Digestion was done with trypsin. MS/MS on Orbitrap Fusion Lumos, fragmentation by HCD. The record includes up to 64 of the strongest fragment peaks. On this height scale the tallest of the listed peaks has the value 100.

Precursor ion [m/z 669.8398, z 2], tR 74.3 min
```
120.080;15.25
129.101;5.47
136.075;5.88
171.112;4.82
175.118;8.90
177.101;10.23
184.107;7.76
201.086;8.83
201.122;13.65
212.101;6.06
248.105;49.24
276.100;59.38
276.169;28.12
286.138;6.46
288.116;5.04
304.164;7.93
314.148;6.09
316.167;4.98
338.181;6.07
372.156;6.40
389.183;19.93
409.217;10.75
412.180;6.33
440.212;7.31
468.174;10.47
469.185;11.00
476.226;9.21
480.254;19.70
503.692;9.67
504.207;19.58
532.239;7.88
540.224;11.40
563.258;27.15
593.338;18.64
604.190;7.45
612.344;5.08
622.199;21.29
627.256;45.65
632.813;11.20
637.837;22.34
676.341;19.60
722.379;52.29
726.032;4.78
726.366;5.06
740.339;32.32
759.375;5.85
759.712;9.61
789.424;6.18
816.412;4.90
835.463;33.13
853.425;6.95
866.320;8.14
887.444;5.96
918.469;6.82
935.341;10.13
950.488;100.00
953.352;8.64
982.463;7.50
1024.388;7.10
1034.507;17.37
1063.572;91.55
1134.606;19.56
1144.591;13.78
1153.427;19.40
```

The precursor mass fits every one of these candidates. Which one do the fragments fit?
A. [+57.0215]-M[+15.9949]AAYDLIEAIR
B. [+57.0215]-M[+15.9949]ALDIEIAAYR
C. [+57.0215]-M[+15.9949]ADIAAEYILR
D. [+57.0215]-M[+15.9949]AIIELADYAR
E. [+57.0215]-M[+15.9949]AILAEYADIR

B; [+57.0215]-M[+15.9949]ALDIEIAAYR. b and y ions that find a matching peak: 4 for A, 13 for B, 6 for C, 7 for D and 6 for E.

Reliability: 90%
Labelled peaks:
m/z 950.49: y8
m/z 1063.57: y9
m/z 276.10: b2
m/z 722.38: y6
m/z 248.11: a2
m/z 835.46: y7
m/z 637.84: precursor-CH4SO^2
m/z 389.18: b3
m/z 480.25: y4
m/z 504.21: b4
m/z 1134.61: y10
m/z 593.34: y5
m/z 409.22: y3
m/z 175.12: y1
m/z 440.21: b4-CH4SO
m/z 338.18: y2
m/z 212.10: b2-CH4SO
m/z 136.08: imm(Y)